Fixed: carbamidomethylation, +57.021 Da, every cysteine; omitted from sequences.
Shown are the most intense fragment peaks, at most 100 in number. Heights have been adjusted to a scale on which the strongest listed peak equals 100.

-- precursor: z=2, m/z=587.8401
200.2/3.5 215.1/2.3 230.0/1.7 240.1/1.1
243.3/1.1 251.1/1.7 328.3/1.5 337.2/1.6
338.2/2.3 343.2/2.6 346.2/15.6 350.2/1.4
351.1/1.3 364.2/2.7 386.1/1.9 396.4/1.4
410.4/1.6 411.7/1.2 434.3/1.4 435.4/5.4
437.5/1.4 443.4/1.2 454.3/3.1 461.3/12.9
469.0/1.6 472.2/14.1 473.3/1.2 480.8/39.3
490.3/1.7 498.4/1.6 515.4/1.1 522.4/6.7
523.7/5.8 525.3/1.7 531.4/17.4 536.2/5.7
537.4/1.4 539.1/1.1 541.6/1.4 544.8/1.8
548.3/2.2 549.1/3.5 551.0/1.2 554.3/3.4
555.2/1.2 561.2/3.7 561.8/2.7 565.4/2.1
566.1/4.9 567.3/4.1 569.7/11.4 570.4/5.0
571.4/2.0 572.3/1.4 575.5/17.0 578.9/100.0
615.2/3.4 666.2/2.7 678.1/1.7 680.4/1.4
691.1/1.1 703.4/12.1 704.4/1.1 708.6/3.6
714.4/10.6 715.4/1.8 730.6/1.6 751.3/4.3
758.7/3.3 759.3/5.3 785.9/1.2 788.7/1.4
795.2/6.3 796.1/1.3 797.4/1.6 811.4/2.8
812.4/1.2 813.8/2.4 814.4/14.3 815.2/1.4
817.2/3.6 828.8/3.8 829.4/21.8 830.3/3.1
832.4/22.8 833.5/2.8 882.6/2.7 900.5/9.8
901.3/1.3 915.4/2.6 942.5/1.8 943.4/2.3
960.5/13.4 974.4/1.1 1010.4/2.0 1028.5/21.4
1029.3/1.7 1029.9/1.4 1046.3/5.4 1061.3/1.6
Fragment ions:
  346.2 y3 +AKK
  461.3 y4 +D
  703.4 y6 +LE
  832.4 y7 +E
  960.5 y8 +K
  480.8 y8++
  531.4 y9++ +T
  215.1 b2 +LT
  343.2 b3 +K
  472.2 b4 +E
  714.4 b6 +LE
  829.4 b7 +D
  900.5 b8 +A
  1028.5 b9 +K
  814.4 y7-H2O
  943.4 y8-NH3
  454.3 b4-H2O
  811.4 b7-H2O
  882.6 b8-H2O
  578.9 p-H2O++
  473.3 b4 iso1
  704.4 y6 iso1
  715.4 b6 iso1
  830.3 b7 iso1
  833.5 y7 iso1
  901.3 b8 iso1
  1029.3 b9 iso1
Top hit: LTKELEDAKK
Confidence in the match: 0.99
Theoretical neutral mass: 1173.6605 Da | Matched intensity: 64% | Bonds covered: 8 of 9 | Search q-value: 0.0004

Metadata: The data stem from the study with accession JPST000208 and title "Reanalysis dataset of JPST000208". Sample origin: Homo sapiens. Experimental condition: material: cultured cells; health: colorectal cancer; mixed cell lines: SW480 (non-metastatic) and SW620 (metastatic). Proteins were subjected to digestion with trypsin. What were the spectra measured on? LTQ Orbitrap Velos. Fragment masses are of low resolution, good to about 0.5 m/z.